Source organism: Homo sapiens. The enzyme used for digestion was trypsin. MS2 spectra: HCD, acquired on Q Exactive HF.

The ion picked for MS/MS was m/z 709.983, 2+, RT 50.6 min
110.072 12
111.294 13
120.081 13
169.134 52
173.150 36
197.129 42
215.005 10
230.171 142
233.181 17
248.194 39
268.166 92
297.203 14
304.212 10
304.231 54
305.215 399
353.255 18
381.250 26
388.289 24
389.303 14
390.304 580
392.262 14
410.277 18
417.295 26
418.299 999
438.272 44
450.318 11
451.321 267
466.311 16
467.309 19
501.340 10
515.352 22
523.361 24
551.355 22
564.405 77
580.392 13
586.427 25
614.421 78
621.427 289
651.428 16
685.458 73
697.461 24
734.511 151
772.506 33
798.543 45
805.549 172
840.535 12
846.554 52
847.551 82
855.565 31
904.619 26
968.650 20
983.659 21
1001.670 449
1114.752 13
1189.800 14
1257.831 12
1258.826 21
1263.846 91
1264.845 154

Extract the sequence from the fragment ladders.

The precursor, m/z 709.983 with charge state 2+, has neutral mass 1417.951 Da.

y-ion ladder, read starting at the C-terminus, from H2O plus a proton (19.018):
y1 451.321: +432.303 = K(+304.21)
y2 564.405: +113.084 = L/I
y3 621.427: +57.022 = G
y4 734.511: +113.084 = L/I
y5 805.549: +71.038 = A
y6 904.619: +99.070 = V
y7 1001.670: +97.051 = P
MH+ exceeds the last y ion by 417.29, corresponding to L/I with the terminal +304.21

The b-ion series, read from the N-terminus, with a start of 1.007 (one proton):
b1 418.299: +417.292 = L/I with the terminal +304.21
b2 515.352: +97.053 = P
b3 614.421: +99.069 = V
b4 685.458: +71.037 = A
b5 798.543: +113.085 = L/I
b6 855.565: +57.022 = G
b7 968.650: +113.085 = L/I
The whole peptide (MH+ - H2O) lies 432.30 above the last b ion, matching K(+304.21)

[+304.2071]-IPVALGLK[+304.2071] matches; calculated mass 1417.952 Da. The masses do not tell L from I, so that choice is not read from the ladders.

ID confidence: confident
Annotation: 169.134 = int. PV-28, 197.129 = int. PV, 268.166 = int. PVA, 305.215 = intact tag, 381.250 = int. PVAL, 390.304 = a1, 418.299 = b1, 438.272 = int. PVALG, 451.321 = y1, 501.340 = y7(2+), 515.352 = b2, 551.355 = int. PVALGL, 564.405 = y2, 586.427 = a3, 614.421 = b3, 621.427 = y3, 685.458 = b4, 734.511 = y4, 798.543 = b5, 805.549 = y5, 855.565 = b6, 904.619 = y6, 968.650 = b7, 1001.670 = y7